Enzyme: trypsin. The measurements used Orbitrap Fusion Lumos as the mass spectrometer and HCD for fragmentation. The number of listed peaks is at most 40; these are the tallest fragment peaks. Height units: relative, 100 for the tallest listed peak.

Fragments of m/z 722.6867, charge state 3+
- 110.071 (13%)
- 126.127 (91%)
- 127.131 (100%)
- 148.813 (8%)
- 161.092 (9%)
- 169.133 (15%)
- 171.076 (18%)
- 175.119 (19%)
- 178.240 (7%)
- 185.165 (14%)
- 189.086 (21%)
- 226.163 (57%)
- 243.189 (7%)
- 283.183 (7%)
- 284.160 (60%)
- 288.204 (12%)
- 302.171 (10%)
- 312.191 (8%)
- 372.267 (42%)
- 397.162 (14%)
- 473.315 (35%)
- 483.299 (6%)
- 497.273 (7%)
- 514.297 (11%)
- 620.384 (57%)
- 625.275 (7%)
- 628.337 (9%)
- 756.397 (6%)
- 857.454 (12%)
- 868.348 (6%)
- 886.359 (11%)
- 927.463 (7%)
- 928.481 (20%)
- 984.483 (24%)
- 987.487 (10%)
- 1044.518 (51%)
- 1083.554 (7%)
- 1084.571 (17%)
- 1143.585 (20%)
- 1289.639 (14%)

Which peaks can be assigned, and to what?
175.119 y1 +R | 288.204 y2 +L | 514.297 y4 +PE | 628.337 y5 +N | 756.397 y6 +Q | 857.454 y7 +T | 928.481 y8 +A | 1084.571 y10 +GV | 397.162 b3 +VC(+57.02)H | 625.275 b5 +LD | 886.359 b7 +TC(+57.02) | 497.273 y4-NH3 | 868.348 b7-H2O | 110.071 immonium H

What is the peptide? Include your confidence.
VC(+57.02)HLDTC(+57.02)PVGVATQNPELR - firm

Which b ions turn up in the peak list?
b3, b5 and b7.